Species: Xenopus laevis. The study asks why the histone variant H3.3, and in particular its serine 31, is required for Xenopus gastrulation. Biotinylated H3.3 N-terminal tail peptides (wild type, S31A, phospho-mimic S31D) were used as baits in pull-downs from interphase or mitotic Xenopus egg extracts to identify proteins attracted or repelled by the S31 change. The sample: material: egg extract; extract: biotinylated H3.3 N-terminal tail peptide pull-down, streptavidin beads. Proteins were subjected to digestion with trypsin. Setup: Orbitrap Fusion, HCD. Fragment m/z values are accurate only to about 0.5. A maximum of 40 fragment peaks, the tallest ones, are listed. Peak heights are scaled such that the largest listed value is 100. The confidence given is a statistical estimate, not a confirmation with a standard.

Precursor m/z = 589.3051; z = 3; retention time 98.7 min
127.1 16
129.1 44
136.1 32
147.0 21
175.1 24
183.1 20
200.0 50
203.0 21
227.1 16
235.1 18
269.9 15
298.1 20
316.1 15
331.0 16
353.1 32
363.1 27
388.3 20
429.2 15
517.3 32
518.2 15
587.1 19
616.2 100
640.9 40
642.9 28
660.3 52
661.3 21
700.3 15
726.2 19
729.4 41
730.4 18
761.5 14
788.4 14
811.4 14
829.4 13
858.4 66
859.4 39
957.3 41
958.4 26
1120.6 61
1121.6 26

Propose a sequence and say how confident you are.
EDAMAQYVELVEKLK
Confidence in the match: secure, 99%

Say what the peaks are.
147.0 [y1+], 388.3 [y3+], 517.3 [y4+], 616.2 [y5+], 729.4 [y6+], 858.4 [y7+], 1120.6 [y9+], 660.3 [y11++], 726.2 [y12++], 761.5 [y13++], 316.1 [b3+], 129.1 [y1-H2O+], 298.1 [b3-H2O+], 136.1 [immonium Y], 730.4 [y6+ isotope], 859.4 [y7+ isotope], 1121.6 [y9+ isotope]

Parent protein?
Acyl-CoA-binding domain-containing protein 5 (dbi.S, Q6GND4), residues 68 to 82.

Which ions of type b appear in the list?
b3.

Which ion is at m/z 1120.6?
It is y9+ at m/z 1120.6: the last 9 residues (YVELVEKLK), charge 1+.